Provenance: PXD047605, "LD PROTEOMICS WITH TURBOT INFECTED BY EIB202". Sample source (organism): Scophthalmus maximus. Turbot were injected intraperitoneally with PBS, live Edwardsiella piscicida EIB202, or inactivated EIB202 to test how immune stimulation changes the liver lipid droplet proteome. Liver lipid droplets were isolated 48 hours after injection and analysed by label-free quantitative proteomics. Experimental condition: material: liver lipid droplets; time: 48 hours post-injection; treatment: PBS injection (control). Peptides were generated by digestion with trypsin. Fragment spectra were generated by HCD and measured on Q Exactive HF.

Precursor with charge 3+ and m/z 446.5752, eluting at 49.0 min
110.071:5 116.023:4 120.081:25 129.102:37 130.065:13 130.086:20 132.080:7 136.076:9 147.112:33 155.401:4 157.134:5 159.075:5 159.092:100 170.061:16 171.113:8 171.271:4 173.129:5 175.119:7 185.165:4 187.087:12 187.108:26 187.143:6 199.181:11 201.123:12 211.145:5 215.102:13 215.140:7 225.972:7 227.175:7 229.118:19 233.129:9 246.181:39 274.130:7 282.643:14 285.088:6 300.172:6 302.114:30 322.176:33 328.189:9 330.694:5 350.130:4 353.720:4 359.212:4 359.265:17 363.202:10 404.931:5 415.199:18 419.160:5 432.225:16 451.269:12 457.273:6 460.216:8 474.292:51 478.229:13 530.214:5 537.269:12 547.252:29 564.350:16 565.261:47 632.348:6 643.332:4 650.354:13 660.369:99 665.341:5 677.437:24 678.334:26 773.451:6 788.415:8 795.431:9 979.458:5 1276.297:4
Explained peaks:
* 147.11 = y1+
* 246.18 = y2+
* 359.27 = y3+
* 474.29 = y4+
* 660.37 = y5+
* 773.45 = y6+
* 363.20 = b3+
* 478.23 = b4+
* 565.26 = b5+
* 979.46 = b8+
* 129.10 = y1-H2O+
* 130.09 = y1-NH3+
* 322.18 = y5-NH3++
* 460.22 = b4-H2O+
* 547.25 = b5-H2O+
* 274.13 = b5-H2O++
* 537.27 = a5+
* 173.13 = internal SL-CO
* 201.12 = internal SL
* 229.12 = internal DI
* 300.17 = internal LW
* 302.11 = internal WD
* 415.20 = internal LWD
* 136.08 = imm. Y
* 159.09 = imm. W
Sequence: KYADSLWDIVK 0.99
PTMs: none | Molecular formula: C63H96N14O18 | Monoisotopic mass: 1336.7027 Da | Error: +0.8 ppm | Share of listed intensity explained: 61% | Bonds covered: 8 of 10 | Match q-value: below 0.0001
Probably mixed in: DVLLLYR (2+, m/z 446.27): y1+ 175.12, b2+ 215.10, b3+ 328.19, y3+ 451.27, y4+ 564.35, y5+ 677.44